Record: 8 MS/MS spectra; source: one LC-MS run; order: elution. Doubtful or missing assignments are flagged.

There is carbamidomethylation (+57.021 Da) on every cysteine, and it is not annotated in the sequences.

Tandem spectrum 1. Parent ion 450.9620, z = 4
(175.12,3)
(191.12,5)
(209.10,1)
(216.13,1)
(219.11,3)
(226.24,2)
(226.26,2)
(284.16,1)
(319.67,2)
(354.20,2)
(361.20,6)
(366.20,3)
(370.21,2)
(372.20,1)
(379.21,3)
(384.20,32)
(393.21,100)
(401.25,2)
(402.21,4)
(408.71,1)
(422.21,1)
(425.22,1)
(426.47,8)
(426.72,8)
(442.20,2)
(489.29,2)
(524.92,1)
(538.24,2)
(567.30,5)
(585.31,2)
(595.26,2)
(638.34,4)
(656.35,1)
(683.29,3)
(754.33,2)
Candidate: AHETLHGVDDNIGKS(+79.97)K (prob. 90%)
Explained intensity: 12%
Marked peaks: 209.10 = b(2) | 216.13 = y(2)-98 | 372.20 = y(7)-98^2 | 401.25 = y(4)-98 | 426.47 = precursor-98^4 | 426.72 = precursor-98^4 iso1 | 538.24 = b(10)^2 | 595.26 = b(11)^2

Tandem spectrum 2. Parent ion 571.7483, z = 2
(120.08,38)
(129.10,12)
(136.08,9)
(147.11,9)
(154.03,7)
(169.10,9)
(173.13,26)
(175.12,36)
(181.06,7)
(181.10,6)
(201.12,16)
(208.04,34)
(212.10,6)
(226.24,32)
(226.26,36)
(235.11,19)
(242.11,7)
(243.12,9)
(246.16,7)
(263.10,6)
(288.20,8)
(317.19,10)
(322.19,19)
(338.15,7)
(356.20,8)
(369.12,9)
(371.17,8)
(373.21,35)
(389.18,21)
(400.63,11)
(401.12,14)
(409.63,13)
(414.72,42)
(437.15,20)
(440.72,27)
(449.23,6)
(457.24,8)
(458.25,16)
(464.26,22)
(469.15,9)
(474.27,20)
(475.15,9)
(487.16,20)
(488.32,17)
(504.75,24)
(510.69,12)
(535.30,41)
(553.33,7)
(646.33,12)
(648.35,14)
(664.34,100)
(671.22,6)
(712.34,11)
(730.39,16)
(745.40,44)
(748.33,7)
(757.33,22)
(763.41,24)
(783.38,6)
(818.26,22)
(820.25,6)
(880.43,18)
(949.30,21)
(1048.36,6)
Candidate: EST(+79.97)PCSLIR (prob. 95%); else ES(+79.97)TPCSLIR (prob. 5%)
The peaks do not settle the modification site.
Explained intensity: 17%
Marked peaks for the first candidate: 175.12 = y(1) | 288.20 = y(2) | 373.21 = y(6)^2 | 414.72 = y(7)-98^2 | 488.32 = y(4) | 648.35 = y(5) | 745.40 = y(6)

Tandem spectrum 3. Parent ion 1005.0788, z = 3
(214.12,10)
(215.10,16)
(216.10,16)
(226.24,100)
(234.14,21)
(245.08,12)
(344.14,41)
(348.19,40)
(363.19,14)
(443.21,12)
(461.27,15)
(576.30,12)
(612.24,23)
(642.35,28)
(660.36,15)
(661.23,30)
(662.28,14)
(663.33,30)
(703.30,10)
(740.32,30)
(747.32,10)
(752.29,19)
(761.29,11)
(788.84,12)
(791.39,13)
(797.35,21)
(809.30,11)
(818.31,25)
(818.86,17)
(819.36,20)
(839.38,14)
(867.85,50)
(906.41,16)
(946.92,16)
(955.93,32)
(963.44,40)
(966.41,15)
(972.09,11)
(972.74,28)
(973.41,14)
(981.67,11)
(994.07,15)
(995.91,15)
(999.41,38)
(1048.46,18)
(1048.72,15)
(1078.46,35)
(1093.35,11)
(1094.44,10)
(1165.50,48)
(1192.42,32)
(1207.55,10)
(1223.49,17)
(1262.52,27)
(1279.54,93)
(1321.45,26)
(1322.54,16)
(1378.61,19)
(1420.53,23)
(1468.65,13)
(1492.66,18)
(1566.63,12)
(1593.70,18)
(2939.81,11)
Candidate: AES(+79.97)ET(+79.97)GTKEVEVTNVNSDGDQSDINSK (prob. 45%); else AES(+79.97)ETGT(+79.97)KEVEVTNVNSDGDQSDINSK (prob. 35%); else AESET(+79.97)GT(+79.97)KEVEVTNVNSDGDQSDINSK (prob. 20%)
The peaks do not settle the modification site.
Marked peaks for the first candidate: 214.12 = internal NV | 216.10 = internal TN | 234.14 = y(2) | 348.19 = y(3) | 461.27 = y(4) | 576.30 = y(5) | 612.24 = b(11)-98^2 | 661.23 = b(11)^2 | 663.33 = y(6) | 752.29 = b(13)-18^2 | 761.29 = b(13)^2 | 788.84 = y(15)-17^2 | 791.39 = y(7) | 797.35 = y(15)^2 | 809.30 = b(14)-18^2 | 818.31 = b(14)^2 | 818.86 = b(15)-98^2 | 819.36 = b(15)-98^2 iso1 | 867.85 = b(15)^2 | 906.41 = y(8) | 963.44 = y(9) | 999.41 = precursor-17^3 | 1078.46 = y(10) | 1093.35 = b(9) | 1094.44 = b(10)-98 | 1165.50 = y(11) | 1192.42 = b(10) | 1223.49 = b(11)-98 | 1262.52 = y(12)-17 | 1279.54 = y(12) | 1321.45 = b(11) | 1322.54 = b(12)-98 | 1378.61 = y(13) | 1420.53 = b(12) | 1492.66 = y(14) | 1593.70 = y(15)

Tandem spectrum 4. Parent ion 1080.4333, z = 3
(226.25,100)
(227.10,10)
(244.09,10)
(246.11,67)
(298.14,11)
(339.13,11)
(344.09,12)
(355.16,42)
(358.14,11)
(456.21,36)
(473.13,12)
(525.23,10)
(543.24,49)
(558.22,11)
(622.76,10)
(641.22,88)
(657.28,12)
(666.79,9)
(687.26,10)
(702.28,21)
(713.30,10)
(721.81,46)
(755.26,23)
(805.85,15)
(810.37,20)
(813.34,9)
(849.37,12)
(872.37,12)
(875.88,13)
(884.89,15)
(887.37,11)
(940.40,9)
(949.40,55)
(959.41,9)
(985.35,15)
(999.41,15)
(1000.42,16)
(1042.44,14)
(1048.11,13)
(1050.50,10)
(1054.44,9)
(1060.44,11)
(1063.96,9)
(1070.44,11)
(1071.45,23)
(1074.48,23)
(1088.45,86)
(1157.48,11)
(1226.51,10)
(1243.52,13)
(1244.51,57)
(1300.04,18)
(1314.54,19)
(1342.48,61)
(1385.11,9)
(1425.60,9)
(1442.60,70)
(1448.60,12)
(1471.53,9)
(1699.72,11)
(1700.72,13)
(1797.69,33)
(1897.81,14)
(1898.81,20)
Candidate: GGEQADEGKSEPEQPASAEPMETENPAEGST(+79.97) (prob. 80%); else GGEQADEGKSEPEQPASAEPMETENPAEGS(+79.97)T (prob. 15%)
The peaks do not settle the modification site.
Marked peaks for the first candidate: 227.10 = internal EP | 244.09 = b(3) | 246.11 = y(3)-98 | 298.14 = internal AEP | 344.09 = y(3) | 355.16 = internal PEQ | 358.14 = internal EPM | 456.21 = internal PASAE | 473.13 = y(4) | 543.24 = y(6)-98 | 558.22 = b(6) | 641.22 = y(6) | 657.28 = y(7)-98 | 687.26 = b(7) | 702.28 = internal PMETEN | 721.81 = b(14)^2 | 755.26 = y(7) | 805.85 = b(16)^2 | 849.37 = b(17)^2 | 872.37 = b(9) | 875.88 = b(18)-18^2 | 884.89 = b(18)^2 | 887.37 = y(9)-98 | 940.40 = b(19)-18^2 | 949.40 = b(19)^2 | 959.41 = b(10) | 985.35 = y(9) | 999.41 = y(28)^3 | 1054.44 = b(21)-18^2 | 1070.44 = b(11)-18 | 1088.45 = b(11) | 1244.51 = y(12)-98 | 1300.04 = b(25)^2 | 1314.54 = b(13) | 1342.48 = y(12) | 1442.60 = b(14) | 1448.60 = b(28)^2 | 1471.53 = y(13) | 1699.72 = y(17)-98 | 1700.72 = y(17)-98 iso1 | 1797.69 = y(17) | 1897.81 = b(19) | 1898.81 = b(19) iso1

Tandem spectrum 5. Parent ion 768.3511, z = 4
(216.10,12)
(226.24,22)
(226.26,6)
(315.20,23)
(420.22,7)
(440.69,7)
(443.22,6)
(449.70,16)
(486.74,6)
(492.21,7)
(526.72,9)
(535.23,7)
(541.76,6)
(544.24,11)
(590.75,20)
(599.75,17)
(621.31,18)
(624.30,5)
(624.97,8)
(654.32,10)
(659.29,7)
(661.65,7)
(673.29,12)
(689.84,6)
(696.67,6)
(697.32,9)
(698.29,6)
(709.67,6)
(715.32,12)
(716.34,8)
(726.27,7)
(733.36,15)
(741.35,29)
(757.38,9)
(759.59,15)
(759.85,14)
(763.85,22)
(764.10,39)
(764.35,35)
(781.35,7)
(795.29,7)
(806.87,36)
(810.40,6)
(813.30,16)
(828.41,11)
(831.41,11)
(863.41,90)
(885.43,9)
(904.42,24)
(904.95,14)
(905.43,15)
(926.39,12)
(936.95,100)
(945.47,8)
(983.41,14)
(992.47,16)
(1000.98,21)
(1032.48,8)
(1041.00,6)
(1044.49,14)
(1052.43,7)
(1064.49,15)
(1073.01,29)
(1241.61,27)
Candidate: LSKS(+79.97)DDSLGSQFLM(+15.99)SHPQASTGQQEPAK (prob. 55%); else LS(+79.97)KSDDSLGSQFLM(+15.99)SHPQASTGQQEPAK (prob. 45%)
The peaks do not settle the modification site.
Marked peaks for the first candidate: 216.10 = internal SQ | 315.20 = y(3) | 443.22 = b(9)-98^2 | 486.74 = b(10)-98^2 | 492.21 = b(9)^2 | 526.72 = b(10)-18^2 | 590.75 = b(11)-18^2 | 599.75 = b(11)^2 | 621.31 = y(12)^2 | 624.30 = b(12)-98^2 | 624.97 = y(17)^3 | 673.29 = b(12)^2 | 689.84 = y(13)^2 | 696.67 = y(19)^3 | 715.32 = b(7)-98 | 726.27 = b(6) | 733.36 = y(14)^2 | 757.38 = y(7) | 763.85 = precursor-18^4 | 764.10 = precursor-17^4 | 764.35 = precursor-17^4 iso1 | 795.29 = b(7)-18 | 806.87 = y(15)^2 | 813.30 = b(7) | 828.41 = b(8)-98 | 831.41 = y(16)-64^2 | 863.41 = y(16)^2 | 885.43 = b(9)-98 | 904.95 = y(17)-64^2 | 926.39 = b(8) | 936.95 = y(17)^2 | 945.47 = y(9) | 983.41 = b(9) | 992.47 = y(18)-17^2 | 1000.98 = y(18)^2 | 1041.00 = y(20)-64^2 | 1044.49 = y(19)^2 | 1052.43 = b(10)-18 | 1064.49 = y(20)-17^2 | 1073.01 = y(20)^2 | 1241.61 = y(12)

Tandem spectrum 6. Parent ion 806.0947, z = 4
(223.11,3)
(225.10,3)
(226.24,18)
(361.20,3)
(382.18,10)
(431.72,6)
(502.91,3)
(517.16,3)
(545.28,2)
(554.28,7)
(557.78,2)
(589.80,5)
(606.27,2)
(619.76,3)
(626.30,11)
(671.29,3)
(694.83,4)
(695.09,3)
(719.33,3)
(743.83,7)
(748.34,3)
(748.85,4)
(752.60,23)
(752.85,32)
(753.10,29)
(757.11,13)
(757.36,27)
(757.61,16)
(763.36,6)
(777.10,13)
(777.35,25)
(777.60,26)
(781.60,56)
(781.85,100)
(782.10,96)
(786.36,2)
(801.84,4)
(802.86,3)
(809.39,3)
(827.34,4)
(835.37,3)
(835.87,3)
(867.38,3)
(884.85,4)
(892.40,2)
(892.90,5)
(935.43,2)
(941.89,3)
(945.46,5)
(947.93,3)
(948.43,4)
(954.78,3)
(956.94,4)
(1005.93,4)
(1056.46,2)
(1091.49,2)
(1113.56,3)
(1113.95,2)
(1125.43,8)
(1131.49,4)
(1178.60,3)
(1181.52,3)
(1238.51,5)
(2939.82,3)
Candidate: YS(+79.97)SLRAPSSSEGWEHQQPAT(+79.97)VHGYQMK (prob. 40%); else YSS(+79.97)LRAPSSSEGWEHQQPAT(+79.97)VHGYQMK (prob. 25%); else YSSLRAPS(+79.97)SSEGWEHQQPAT(+79.97)VHGYQMK (prob. 15%)
The peaks do not settle the modification site.
Marked peaks for the first candidate: 382.18 = y(6)^2 | 431.72 = y(7)^2 | 606.27 = y(10)^2 | 626.30 = y(5) | 763.36 = y(6) | 781.60 = precursor-98^4 | 781.85 = precursor-98^4 iso1 | 782.10 = precursor-98^4 iso2 | 801.84 = precursor-17^4 | 802.86 = y(13)^2 | 867.38 = y(14)^2 | 892.90 = b(16)-98^2 | 935.43 = y(24)^3 | 941.89 = b(16)^2 | 945.46 = y(8)-98 | 956.94 = b(17)-98^2 | 1005.93 = b(17)^2 | 1091.49 = y(19)-98^2 | 1113.56 = y(10)-98 | 1131.49 = b(20)-98^2

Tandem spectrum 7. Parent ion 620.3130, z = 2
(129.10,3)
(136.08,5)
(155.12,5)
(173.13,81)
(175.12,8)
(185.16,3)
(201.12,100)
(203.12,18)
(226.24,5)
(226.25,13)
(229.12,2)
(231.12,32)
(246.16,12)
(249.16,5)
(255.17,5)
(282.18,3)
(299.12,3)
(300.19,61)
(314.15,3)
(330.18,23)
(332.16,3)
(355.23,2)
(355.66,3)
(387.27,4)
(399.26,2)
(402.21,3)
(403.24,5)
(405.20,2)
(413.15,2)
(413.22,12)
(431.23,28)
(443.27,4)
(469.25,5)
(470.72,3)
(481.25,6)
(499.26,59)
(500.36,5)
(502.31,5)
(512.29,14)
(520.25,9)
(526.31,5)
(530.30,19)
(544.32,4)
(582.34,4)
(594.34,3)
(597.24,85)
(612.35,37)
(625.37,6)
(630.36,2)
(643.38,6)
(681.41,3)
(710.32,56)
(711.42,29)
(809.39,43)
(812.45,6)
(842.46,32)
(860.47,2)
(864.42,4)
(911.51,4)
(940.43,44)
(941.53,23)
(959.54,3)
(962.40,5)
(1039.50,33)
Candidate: TVVMVLPSS(+79.97)AR (prob. 90%); else TVVMVLPS(+79.97)SAR (prob. 10%)
The peaks do not settle the modification site.
Explained intensity: 88%
Marked peaks for the first candidate: 173.13 = a(2) | 175.12 = y(1) | 201.12 = b(2) | 203.12 = internal VM-28 | 231.12 = internal VM | 246.16 = y(2) | 282.18 = b(3)-18 | 299.12 = y(5)^2 | 300.19 = b(3) | 330.18 = internal VVM | 355.66 = y(6)^2 | 402.21 = y(4)-98 | 403.24 = a(4) | 405.20 = y(7)^2 | 413.15 = y(3) | 413.22 = b(4)-18 | 431.23 = b(4) | 443.27 = internal VMVL | 470.72 = y(8)^2 | 499.26 = y(5)-98 | 502.31 = a(5) | 512.29 = b(5)-18 | 520.25 = y(9)^2 | 530.30 = b(5) | 597.24 = y(5) | 612.35 = y(6)-98 | 625.37 = b(6)-18 | 643.38 = b(6) | 710.32 = y(6) | 711.42 = y(7)-98 | 809.39 = y(7) | 842.46 = y(8)-98 | 940.43 = y(8) | 941.53 = y(9)-98 | 1039.50 = y(9)

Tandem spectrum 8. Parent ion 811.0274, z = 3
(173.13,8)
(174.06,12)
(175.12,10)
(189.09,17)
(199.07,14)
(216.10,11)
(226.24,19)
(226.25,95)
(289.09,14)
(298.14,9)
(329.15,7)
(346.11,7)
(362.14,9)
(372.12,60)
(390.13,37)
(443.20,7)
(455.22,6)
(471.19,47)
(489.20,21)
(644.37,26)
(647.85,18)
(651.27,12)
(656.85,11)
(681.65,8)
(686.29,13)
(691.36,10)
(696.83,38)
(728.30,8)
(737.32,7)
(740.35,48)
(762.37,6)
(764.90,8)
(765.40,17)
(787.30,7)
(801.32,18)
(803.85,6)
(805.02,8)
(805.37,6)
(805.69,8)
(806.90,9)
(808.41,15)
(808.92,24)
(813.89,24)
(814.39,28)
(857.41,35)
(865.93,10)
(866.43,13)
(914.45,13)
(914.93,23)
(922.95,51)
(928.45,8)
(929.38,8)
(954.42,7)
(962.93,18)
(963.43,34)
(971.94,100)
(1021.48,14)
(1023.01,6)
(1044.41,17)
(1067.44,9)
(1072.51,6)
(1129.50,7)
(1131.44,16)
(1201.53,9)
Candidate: (+42.01)-MDTVNDSFSPGSSRPS(+79.97)PATLSR (prob. 80%); else (+42.01)-MDTVNDSFSPGSS(+79.97)RPSPATLSR (prob. 10%); else (+42.01)-MDTVNDSFSPGS(+79.97)SRPSPATLSR (prob. 10%)
The peaks do not settle the modification site.
Marked peaks for the first candidate: 174.06 = b(1) | 175.12 = y(1) | 289.09 = b(2) | 329.15 = internal VND | 362.14 = a(3) | 372.12 = b(3)-18 | 390.13 = b(3) | 471.19 = b(4)-18 | 489.20 = b(4) | 644.37 = y(6) | 647.85 = y(13)-98^2 | 691.36 = y(14)-98^2 | 696.83 = y(13)^2 | 740.35 = y(14)^2 | 764.90 = y(15)-98^2 | 805.02 = precursor-18^3 | 805.37 = y(15)-17^2 | 808.41 = y(16)-98^2 | 808.92 = y(16)-98^2 iso1 | 813.89 = y(15)^2 | 814.39 = y(15)^2 iso1 | 857.41 = y(16)^2 | 865.93 = y(17)-98^2 | 866.43 = y(17)-98^2 iso1 | 922.95 = y(18)-98^2 | 962.93 = y(18)-18^2 | 963.43 = y(18)-17^2 | 971.94 = y(18)^2 | 1021.48 = y(19)^2 | 1023.01 = y(20)-98^2

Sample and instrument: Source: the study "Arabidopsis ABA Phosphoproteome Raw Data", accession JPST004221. The sample originates from Arabidopsis thaliana. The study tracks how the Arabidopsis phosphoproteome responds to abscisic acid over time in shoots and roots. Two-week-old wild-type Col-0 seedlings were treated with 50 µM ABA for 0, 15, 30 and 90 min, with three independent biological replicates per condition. The sample: strain: Col-0; genotype: wild type; material: root; treatment: abscisic acid (ABA); dose: 50 µM; time: 0 min; extract: phosphopeptide enrichment (HAMMOC). Proteolysis was carried out with trypsin. The measurements used Q Exactive as the mass spectrometer and HCD for fragmentation.